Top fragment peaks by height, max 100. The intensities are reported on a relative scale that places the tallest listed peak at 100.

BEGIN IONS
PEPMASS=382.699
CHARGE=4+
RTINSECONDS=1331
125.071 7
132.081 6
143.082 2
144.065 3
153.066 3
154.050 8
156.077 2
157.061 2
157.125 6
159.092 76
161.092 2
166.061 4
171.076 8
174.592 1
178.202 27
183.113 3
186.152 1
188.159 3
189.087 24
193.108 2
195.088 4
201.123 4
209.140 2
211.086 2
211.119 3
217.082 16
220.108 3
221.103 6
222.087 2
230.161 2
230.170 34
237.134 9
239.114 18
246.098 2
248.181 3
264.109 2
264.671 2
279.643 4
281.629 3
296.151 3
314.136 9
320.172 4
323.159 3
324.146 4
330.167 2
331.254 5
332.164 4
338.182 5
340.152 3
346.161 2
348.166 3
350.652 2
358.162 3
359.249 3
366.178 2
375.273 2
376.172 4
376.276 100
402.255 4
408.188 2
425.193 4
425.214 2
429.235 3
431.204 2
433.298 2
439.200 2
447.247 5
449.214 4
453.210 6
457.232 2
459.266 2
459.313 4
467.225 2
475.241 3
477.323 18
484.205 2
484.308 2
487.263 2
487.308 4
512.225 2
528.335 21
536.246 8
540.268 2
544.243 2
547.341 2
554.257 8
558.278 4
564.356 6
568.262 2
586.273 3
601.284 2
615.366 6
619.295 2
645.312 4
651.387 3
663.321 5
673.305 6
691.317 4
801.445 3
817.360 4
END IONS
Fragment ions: 159.092 = imm(W); 189.087 = a(2); 209.140 = internal-VH-28; 211.119 = internal-HT-28; 217.082 = b(2); 221.103 = internal-HT-18; 230.161 = y(2)-18^2; 230.170 = cleaved tag; 237.134 = internal-VH; 239.114 = internal-HT; 296.151 = internal-HW-28; 320.172 = internal-VHT-18; 324.146 = internal-HW; 338.182 = internal-VHT; 346.161 = b(6)^2; 348.166 = internal-EVH-18; 358.162 = internal-HTH-18; 359.249 = y(1)-17; 366.178 = internal-EVH; 376.172 = internal-HTH; 376.276 = y(1); 425.193 = internal-THW; 425.214 = a(4); 439.200 = b(7)^2; 453.210 = b(4); 459.313 = y(2)-18; 467.225 = internal-EVHT; 475.241 = internal-VHTH; 477.323 = y(2); 512.225 = internal-THWS; 536.246 = b(5)-18; 554.257 = b(5); 564.356 = y(3); 651.387 = y(4); 663.321 = a(6); 673.305 = b(6)-18; 691.317 = b(6)
Likeliest peptide: SEVHTHWSSTK[+229.1629]
Confidence: confident, 99%
Theoretical neutral mass: 1526.7680 Da | Explained intensity: 63% | Backbone bonds with an ion: 8 of 10 | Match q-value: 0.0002 | Protein: Apolipoprotein B-100 (Apob, E9Q414) | Neutral mass: 1526.767 Da | Order not shown by the fragments: S1-E2, V3-H4

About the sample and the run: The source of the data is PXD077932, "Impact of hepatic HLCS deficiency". The sample was prepared from Mus musculus. Conditions of this sample: run type: fraction series; material: liver; genotype: Hlcs floxed; time: 24 h fasted; tmt mix: eGFP-injected control and iCre-injected Hlcs liver knockout; fraction: 21. Cleavage enzyme: trypsin. Setup: Orbitrap Fusion Lumos, HCD.